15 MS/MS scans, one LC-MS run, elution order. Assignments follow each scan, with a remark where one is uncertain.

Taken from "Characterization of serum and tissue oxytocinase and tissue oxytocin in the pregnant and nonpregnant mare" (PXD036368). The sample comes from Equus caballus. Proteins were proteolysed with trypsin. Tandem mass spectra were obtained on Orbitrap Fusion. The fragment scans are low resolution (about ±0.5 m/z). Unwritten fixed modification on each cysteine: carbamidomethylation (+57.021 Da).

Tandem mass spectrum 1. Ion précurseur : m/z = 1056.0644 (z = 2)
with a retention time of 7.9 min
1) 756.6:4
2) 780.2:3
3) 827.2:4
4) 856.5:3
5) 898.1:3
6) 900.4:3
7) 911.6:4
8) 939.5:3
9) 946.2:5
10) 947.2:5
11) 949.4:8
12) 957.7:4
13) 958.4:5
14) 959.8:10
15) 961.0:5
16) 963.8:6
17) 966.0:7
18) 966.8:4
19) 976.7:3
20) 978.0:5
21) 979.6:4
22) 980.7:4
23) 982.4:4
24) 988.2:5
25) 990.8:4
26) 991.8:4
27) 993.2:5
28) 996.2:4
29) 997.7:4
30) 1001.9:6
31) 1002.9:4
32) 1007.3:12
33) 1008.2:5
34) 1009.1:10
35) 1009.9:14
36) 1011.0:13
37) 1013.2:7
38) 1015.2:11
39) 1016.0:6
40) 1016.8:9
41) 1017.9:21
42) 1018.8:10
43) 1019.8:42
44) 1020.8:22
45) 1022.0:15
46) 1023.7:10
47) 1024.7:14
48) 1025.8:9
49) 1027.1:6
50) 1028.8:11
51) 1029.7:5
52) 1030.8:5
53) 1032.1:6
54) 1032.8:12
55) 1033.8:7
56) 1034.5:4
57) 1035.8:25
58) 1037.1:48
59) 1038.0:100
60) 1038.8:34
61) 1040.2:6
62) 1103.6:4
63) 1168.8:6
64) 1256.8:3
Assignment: unidentified
Observed mass: 2110.114 Da

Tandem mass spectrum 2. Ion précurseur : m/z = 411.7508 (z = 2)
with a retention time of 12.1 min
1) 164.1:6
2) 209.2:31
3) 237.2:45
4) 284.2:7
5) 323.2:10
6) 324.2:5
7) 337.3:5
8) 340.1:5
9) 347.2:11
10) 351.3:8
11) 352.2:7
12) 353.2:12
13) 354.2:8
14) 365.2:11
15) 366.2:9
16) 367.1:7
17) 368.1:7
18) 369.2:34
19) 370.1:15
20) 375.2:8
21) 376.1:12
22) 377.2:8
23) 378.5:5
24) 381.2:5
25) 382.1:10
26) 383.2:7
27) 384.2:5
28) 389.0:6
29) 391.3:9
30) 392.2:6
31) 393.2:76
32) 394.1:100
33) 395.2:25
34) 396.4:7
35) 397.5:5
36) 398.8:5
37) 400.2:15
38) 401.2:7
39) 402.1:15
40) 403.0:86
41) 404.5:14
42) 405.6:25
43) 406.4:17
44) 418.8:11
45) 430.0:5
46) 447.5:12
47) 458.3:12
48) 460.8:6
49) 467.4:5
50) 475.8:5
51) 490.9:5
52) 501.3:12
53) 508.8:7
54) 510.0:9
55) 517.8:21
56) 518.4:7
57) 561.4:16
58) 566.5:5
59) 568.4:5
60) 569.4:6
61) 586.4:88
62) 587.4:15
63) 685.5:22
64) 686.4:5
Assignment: HVQGILR (35%); alternatively HVQLLGR (25%); alternatively none of these (40%)
Observed mass: 821.487 Da
Peak labels (best match): [(209.2, "a(2)"), (237.2, "b(2)"), (347.2, "b(3)-H2O"), (365.2, "b(3)"), (403.0, "p-H2O²⁺"), (458.3, "y(4)"), (518.4, "b(5)-NH3"), (568.4, "y(5)-H2O"), (569.4, "y(5)-NH3"), (586.4, "y(5)"), (587.4, "y(5) 13C"), (685.5, "y(6)"), (686.4, "y(6) 13C")]

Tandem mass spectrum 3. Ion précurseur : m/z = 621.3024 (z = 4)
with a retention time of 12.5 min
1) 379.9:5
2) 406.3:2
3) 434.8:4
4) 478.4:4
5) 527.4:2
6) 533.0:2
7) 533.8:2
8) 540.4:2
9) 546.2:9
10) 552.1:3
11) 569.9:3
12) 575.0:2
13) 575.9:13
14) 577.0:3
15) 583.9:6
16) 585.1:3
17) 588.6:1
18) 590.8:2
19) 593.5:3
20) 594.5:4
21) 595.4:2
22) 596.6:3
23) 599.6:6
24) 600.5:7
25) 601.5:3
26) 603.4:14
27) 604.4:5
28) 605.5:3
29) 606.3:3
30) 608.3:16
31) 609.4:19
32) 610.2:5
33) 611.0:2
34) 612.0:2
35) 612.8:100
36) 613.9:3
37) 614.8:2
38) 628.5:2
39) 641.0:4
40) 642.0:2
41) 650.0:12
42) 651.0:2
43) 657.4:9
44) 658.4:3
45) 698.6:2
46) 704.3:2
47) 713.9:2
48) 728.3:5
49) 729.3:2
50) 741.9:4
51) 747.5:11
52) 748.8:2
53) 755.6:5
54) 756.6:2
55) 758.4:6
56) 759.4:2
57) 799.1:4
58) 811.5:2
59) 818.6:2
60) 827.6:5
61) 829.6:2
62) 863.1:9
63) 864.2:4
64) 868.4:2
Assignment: SHTSEGTRLDITPNSGATGNNAGPK (99%)
Mods: none
Observed mass: 2481.180 Da
Peak labels: [(575.9, "b(17)³⁺"), (600.5, "y(6)"), (601.5, "y(6) 13C"), (609.4, "b(18)³⁺"), (650.0, "b(12)²⁺"), (657.4, "y(7)"), (658.4, "y(7) 13C"), (758.4, "y(8)"), (759.4, "y(8) 13C"), (863.1, "b(17)²⁺")]

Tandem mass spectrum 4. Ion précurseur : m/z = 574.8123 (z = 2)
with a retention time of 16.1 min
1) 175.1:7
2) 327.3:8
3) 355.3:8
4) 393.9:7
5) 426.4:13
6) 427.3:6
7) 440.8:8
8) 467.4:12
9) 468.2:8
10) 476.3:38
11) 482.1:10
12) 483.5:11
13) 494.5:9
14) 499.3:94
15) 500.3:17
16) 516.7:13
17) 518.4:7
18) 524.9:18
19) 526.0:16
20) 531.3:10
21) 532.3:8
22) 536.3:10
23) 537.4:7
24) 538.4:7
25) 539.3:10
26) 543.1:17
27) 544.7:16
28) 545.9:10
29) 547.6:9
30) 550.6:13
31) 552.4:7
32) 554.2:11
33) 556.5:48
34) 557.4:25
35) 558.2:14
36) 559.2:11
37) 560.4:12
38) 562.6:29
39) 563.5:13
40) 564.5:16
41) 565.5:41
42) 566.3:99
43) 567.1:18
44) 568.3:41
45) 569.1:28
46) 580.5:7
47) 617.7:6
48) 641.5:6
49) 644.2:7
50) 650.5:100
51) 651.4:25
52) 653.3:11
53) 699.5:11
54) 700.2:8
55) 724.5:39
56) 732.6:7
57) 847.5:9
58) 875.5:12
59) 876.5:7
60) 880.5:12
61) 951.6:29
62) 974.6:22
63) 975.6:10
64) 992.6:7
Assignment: RLNDFASAVR (35%); alternatively none of these (65%)
Observed mass: 1147.610 Da
Peak labels: [(175.1, "y(1)"), (327.3, "y(3)-H2O"), (499.3, "b(4)"), (500.3, "b(4) 13C"), (565.5, "p-H2O²⁺"), (650.5, "y(6)"), (651.4, "y(6) 13C"), (699.5, "b(6)-H2O"), (875.5, "b(8)"), (876.5, "b(8) 13C"), (974.6, "b(9)"), (975.6, "b(9) 13C"), (992.6, "y(9)")]

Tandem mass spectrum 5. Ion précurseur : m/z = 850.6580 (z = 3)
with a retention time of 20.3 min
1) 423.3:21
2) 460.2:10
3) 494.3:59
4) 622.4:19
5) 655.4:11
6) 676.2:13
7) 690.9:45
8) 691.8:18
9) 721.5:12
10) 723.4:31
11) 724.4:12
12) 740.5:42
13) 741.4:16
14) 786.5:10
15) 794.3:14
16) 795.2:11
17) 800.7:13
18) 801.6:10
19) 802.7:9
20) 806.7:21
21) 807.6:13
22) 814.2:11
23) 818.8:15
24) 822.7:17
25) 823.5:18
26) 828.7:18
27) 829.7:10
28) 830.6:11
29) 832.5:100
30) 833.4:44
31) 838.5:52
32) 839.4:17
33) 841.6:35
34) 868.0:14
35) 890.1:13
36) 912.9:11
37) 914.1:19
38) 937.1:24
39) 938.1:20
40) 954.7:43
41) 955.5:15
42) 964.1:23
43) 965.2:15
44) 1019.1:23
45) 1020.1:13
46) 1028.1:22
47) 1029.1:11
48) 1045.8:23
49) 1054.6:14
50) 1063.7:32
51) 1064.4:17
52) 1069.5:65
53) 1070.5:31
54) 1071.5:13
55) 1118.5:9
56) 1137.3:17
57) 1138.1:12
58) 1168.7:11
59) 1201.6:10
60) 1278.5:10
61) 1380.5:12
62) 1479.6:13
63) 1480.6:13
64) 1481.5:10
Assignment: unassigned
Observed mass: 2548.952 Da

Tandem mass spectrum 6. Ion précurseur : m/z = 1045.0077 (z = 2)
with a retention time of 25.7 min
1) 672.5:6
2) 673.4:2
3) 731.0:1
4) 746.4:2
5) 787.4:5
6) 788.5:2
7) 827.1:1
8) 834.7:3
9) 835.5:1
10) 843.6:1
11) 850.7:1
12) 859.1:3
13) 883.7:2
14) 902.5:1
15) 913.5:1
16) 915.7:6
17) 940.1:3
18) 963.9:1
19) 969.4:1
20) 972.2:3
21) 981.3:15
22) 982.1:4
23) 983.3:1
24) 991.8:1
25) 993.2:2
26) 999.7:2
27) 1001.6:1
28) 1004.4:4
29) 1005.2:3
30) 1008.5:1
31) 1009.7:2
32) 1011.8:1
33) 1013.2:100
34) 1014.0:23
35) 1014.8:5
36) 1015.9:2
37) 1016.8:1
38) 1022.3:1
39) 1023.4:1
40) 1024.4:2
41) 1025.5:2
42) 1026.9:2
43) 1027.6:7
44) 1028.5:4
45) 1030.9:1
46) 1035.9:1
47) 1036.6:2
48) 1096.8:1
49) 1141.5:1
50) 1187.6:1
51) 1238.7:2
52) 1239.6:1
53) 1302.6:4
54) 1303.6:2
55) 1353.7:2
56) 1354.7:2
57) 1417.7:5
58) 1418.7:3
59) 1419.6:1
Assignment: LRPM[Oxidation]SM[Oxidation]LYYDDGQNIIK (90%)
Mods: oxidation on M4 and oxidation on M6
Observed mass: 2088.001 Da
Peak labels: [(672.5, "y(6)"), (673.4, "y(6) 13C"), (787.4, "y(7)"), (788.5, "y(7) 13C"), (1024.4, "b(8)"), (1025.5, "b(8) 13C"), (1302.6, "b(10)"), (1303.6, "b(10) 13C"), (1417.7, "b(11)"), (1418.7, "b(11) 13C")]

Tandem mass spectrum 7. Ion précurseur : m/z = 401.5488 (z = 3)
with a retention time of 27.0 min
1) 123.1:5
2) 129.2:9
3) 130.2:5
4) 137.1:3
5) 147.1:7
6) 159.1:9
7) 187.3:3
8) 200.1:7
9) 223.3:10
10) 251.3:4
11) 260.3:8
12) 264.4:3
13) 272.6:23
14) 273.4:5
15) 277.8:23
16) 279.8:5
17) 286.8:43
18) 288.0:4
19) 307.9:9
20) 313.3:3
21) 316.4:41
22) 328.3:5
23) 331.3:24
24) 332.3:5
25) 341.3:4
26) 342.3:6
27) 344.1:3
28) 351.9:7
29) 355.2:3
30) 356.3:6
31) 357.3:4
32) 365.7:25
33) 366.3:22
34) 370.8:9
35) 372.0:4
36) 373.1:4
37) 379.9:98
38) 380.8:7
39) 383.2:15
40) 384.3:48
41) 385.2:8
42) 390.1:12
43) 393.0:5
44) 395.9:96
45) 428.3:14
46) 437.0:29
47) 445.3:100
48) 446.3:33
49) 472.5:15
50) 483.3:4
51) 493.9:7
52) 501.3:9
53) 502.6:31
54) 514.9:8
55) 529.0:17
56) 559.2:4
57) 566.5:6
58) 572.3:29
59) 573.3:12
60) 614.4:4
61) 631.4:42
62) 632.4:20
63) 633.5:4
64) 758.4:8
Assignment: AKWDAWNALK (99%)
Mods: none
Observed mass: 1201.625 Da
Peak labels: [(129.2, "y(1)-H2O"), (147.1, "y(1)"), (159.1, "imm(W)"), (200.1, "b(2)"), (223.3, "y(4)²⁺"), (260.3, "y(2)"), (277.8, "b(5)-H2O²⁺"), (286.8, "b(5)²⁺"), (313.3, "y(3)-H2O"), (316.4, "y(5)²⁺"), (331.3, "y(3)"), (351.9, "y(6)²⁺"), (370.8, "b(6)-H2O²⁺"), (379.9, "b(6)²⁺"), (395.9, "p-H2O³⁺"), (428.3, "y(4)-NH3 or b(7)-NH3²⁺"), (437.0, "b(7)²⁺"), (445.3, "y(4)"), (446.3, "y(4) 13C"), (472.5, "b(8)²⁺"), (483.3, "b(4)-H2O"), (501.3, "b(4)"), (502.6, "y(8)²⁺"), (529.0, "b(9)²⁺"), (566.5, "y(9)²⁺"), (572.3, "b(5)"), (573.3, "b(5) 13C"), (614.4, "y(5)-NH3"), (631.4, "y(5)"), (632.4, "y(5) 13C"), (758.4, "b(6)")]

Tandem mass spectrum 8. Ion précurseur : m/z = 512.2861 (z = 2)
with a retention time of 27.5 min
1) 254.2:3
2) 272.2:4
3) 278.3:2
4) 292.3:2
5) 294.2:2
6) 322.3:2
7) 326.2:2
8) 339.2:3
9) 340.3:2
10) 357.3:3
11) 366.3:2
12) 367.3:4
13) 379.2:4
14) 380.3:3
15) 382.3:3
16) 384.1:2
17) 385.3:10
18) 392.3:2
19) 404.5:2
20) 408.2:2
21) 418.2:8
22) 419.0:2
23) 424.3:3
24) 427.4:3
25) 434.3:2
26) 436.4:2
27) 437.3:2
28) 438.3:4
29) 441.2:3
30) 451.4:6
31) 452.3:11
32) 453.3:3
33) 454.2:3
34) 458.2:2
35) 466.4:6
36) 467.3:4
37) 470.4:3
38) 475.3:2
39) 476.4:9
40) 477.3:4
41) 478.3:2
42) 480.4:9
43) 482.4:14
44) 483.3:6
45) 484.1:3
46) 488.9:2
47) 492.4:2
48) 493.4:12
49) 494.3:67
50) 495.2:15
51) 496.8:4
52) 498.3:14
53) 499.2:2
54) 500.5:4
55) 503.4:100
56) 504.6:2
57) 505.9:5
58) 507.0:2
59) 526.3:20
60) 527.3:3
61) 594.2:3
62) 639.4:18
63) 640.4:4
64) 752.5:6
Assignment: IGTILFM[Oxidation]GR (99%)
Mods: oxidation on M7
Observed mass: 1022.558 Da
Peak labels: [(254.2, "b(3)-H2O"), (272.2, "b(3)"), (367.3, "b(4)-H2O"), (379.2, "y(3)"), (385.3, "b(4)"), (480.4, "b(5)-H2O"), (498.3, "b(5)"), (499.2, "b(5) 13C"), (503.4, "p-H2O²⁺"), (526.3, "y(4)"), (527.3, "y(4) 13C"), (639.4, "y(5)"), (640.4, "y(5) 13C"), (752.5, "y(6)")]

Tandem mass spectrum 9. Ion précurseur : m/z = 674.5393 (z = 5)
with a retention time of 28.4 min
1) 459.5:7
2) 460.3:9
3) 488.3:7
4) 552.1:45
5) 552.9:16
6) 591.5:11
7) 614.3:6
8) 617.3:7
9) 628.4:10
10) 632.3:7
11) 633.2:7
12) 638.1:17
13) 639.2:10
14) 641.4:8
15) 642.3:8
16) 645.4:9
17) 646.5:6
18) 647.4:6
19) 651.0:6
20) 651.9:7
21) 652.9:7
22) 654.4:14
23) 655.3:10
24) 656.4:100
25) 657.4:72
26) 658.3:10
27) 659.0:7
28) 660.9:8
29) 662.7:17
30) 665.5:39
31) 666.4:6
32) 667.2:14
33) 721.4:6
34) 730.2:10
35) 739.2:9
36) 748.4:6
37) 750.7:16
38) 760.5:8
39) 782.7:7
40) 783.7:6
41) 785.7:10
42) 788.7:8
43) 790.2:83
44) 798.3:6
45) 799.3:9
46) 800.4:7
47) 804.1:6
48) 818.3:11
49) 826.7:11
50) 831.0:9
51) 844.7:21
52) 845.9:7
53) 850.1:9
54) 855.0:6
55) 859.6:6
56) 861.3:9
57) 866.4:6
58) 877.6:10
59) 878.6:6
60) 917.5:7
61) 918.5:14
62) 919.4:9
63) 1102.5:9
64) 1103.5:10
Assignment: no reliable match
Observed mass: 3367.660 Da

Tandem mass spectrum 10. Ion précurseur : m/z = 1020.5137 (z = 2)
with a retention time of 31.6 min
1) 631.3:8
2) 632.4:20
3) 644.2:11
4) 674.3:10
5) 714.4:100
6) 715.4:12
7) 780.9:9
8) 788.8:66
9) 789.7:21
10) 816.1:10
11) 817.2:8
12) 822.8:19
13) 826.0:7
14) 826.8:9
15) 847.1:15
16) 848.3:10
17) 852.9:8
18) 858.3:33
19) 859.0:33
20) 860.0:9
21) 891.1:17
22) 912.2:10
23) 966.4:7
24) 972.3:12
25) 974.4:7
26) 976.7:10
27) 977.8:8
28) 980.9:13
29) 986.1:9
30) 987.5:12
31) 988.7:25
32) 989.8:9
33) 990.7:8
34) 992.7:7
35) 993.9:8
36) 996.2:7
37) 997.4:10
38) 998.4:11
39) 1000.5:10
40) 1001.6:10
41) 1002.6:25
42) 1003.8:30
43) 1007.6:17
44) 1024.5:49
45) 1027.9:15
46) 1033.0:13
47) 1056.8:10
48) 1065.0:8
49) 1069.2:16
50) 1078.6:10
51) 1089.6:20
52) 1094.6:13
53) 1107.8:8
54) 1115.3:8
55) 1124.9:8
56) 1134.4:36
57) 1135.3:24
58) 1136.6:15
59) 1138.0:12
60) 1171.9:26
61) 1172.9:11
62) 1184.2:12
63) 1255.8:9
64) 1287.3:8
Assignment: no confident match
Observed mass: 2039.013 Da

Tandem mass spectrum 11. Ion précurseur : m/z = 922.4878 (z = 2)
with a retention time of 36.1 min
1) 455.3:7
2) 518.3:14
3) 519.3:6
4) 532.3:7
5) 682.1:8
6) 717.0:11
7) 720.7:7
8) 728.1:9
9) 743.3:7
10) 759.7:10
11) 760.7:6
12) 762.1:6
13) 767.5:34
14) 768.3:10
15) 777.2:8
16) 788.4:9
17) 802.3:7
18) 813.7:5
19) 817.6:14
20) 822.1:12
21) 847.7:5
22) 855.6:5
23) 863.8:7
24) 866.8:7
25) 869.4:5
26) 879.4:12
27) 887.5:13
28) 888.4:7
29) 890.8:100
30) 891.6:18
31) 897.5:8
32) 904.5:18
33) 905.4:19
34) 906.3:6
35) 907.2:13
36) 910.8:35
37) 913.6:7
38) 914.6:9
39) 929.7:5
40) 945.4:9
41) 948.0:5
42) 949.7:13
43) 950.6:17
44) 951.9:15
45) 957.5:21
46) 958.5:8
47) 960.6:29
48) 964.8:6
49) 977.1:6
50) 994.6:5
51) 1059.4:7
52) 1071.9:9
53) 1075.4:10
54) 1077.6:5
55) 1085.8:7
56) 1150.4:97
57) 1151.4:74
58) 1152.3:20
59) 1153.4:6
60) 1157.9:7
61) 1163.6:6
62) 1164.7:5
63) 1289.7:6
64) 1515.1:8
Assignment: IPDEIIDM[Oxidation]VKEEVVAK (40%); alternatively none of these (60%)
Observed mass: 1842.961 Da
Peak labels: [(455.3, "b(4)"), (802.3, "y(7)"), (817.6, "y(14)²⁺"), (913.6, "p-H2O²⁺"), (1163.6, "y(10)"), (1164.7, "y(10) 13C")]

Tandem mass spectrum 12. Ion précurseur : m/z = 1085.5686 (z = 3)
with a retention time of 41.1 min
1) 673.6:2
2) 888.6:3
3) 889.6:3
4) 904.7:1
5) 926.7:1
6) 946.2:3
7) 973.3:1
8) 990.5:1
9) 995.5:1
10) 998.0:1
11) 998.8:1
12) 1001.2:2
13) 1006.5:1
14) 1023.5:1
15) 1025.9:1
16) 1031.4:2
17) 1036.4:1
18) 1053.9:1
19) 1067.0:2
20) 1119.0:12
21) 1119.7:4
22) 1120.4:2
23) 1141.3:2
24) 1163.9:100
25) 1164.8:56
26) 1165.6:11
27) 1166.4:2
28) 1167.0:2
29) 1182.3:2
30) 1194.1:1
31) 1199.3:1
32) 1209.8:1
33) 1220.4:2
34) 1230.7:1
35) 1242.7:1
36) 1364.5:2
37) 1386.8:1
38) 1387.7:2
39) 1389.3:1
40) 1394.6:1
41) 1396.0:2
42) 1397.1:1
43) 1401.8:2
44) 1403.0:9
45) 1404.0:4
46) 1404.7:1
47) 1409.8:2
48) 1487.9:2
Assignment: unidentified
Observed mass: 3253.684 Da

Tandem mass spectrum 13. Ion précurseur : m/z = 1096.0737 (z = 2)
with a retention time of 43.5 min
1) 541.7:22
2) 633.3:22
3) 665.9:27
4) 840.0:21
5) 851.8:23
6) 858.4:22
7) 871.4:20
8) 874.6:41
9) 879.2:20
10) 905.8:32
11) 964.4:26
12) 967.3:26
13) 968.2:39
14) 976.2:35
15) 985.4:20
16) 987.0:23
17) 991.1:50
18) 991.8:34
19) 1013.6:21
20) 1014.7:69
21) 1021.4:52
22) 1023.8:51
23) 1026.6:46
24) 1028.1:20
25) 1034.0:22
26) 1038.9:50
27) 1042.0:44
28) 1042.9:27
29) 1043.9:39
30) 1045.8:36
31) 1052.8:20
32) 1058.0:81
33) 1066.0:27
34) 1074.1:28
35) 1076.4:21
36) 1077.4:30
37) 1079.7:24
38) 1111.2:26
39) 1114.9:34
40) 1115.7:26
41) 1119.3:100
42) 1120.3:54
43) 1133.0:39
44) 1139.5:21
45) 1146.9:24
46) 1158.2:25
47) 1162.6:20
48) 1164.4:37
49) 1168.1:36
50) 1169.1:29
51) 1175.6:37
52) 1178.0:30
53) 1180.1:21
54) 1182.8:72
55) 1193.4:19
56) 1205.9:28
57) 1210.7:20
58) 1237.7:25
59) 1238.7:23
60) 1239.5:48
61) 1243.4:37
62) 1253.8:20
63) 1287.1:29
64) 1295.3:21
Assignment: unidentified
Observed mass: 2190.133 Da

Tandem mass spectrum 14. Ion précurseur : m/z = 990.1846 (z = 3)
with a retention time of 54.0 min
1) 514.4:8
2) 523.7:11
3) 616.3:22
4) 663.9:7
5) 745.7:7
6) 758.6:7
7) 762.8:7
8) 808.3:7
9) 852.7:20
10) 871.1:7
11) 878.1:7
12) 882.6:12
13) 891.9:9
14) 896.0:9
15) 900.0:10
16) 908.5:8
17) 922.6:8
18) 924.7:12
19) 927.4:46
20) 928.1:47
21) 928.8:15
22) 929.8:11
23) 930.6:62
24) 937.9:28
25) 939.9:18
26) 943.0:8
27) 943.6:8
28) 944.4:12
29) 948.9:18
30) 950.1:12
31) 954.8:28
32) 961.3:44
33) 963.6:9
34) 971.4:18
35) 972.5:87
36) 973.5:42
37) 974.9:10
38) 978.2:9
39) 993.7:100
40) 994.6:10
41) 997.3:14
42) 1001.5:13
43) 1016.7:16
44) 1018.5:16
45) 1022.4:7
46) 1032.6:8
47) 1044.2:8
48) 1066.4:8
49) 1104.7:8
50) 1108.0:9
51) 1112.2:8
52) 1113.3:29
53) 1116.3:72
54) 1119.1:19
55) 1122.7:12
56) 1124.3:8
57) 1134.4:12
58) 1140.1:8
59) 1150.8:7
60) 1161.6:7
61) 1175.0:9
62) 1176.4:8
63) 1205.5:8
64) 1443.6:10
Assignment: no reliable match
Observed mass: 2967.532 Da

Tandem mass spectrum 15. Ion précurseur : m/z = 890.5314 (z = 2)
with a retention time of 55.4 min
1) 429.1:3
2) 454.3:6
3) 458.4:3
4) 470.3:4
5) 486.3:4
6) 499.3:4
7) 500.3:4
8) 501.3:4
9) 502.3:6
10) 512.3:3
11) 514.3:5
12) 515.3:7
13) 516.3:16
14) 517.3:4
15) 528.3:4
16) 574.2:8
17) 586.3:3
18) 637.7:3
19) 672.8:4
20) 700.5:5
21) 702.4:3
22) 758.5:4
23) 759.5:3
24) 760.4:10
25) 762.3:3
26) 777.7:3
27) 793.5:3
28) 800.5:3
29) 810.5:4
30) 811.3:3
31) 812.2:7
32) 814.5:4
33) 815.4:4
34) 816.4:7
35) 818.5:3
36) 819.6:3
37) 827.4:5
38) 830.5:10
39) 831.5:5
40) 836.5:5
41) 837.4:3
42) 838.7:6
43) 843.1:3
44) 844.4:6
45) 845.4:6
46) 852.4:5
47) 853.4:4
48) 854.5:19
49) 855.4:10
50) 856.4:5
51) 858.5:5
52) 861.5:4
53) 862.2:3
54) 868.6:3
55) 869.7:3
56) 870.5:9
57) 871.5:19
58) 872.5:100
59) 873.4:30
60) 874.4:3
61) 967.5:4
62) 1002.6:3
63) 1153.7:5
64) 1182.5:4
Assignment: no confident match
Observed mass: 1779.048 Da